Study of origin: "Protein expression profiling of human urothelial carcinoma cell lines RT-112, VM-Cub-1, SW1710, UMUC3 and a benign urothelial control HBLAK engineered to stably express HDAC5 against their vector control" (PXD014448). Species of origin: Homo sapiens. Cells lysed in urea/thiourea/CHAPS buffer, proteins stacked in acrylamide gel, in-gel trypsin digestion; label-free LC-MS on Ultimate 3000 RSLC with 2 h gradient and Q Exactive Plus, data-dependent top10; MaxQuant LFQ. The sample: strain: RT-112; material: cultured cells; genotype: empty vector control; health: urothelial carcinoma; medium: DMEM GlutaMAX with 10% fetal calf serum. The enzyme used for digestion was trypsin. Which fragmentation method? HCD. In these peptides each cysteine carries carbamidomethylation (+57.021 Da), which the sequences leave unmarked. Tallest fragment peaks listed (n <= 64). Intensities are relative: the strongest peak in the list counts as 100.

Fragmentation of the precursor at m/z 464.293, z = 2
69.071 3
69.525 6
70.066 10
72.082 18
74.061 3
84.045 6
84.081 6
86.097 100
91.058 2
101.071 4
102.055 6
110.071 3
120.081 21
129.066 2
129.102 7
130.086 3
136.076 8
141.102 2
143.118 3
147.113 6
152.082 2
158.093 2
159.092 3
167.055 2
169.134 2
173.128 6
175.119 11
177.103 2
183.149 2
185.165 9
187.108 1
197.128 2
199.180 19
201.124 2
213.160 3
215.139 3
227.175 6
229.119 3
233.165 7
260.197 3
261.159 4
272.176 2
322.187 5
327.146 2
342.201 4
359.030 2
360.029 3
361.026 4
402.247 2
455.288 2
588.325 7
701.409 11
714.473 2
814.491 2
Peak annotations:
  86.10 L/I immonium
  158.09 y_1-NH3
  159.09 W immonium
  175.12 y_1
  199.18 a_2
  227.18 b_2
  402.25 y_3
  455.29 p-H2O^2
  588.33 y_4
  701.41 y_5
  814.49 y_6
Putative peptide: IIIWNLR
Assignment confidence: 0.99
Molecular formula: C45H74N12O9
Calculated monoisotopic mass: 926.5702 Da
Cleavages seen: 5 of 6
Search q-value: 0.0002
Taxon: Homo sapiens
Observed mass: 926.571 Da
Residues the ladder does not order: N5-L6